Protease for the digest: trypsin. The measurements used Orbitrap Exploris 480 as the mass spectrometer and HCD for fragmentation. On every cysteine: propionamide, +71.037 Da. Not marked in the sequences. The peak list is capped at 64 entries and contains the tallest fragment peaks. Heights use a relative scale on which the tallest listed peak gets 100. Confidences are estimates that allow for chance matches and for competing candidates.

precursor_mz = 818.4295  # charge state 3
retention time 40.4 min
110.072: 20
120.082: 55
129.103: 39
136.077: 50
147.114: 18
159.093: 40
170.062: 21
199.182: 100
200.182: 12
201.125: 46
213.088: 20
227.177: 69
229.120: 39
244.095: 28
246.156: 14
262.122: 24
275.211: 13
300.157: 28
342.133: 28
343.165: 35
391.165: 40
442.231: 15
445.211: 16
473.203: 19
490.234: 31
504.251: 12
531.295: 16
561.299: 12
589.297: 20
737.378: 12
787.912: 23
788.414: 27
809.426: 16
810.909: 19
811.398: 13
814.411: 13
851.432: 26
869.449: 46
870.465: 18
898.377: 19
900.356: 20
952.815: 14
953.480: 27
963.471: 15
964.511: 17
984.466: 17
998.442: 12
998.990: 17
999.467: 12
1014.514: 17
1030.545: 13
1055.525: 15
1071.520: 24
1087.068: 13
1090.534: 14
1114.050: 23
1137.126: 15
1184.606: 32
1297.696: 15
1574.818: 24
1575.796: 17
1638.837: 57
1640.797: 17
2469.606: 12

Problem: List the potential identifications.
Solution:
#1 IIFNEVVPDELGYLNTVM(+15.99)DKK: 99%

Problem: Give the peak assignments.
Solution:
- y1, 147.114
- y2, 275.211
- y6, 737.378
- y7, 851.432
- y8, 964.511
- y10, 1184.606
- y11, 1297.696
- y14, 1638.837
- y15²⁺, 869.449
- y19²⁺, 1114.050
- b2, 227.177
- y1-H2O, 129.103
- y14-CH4SO, 1574.818
- y14-H2O²⁺, 810.909
- y14-NH3²⁺, 811.398
- a2, 199.182
- int. ELG, 300.157
- int. PDE, 342.133
- int. NEV, 343.165
- int. FNE, 391.165
- int. NEVV, 442.231
- int. FNEV, 490.234
- int. IFNE, 504.251
- immonium F, 120.082
- immonium Y, 136.077

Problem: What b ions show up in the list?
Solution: b2.